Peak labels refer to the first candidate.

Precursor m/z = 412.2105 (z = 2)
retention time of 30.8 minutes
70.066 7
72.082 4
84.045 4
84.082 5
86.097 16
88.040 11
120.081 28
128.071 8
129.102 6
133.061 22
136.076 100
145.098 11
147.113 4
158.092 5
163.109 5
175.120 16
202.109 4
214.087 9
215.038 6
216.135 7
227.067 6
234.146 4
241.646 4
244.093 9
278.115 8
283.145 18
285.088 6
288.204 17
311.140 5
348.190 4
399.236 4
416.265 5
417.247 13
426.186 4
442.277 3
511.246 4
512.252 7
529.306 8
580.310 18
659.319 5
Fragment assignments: no ion series assigned
Putative IDs: no reliable match
Measured neutral mass: 822.406 Da

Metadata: The protease here was trypsin. Tandem mass spectra were obtained on Q Exactive HF-X by means of HCD fragmentation.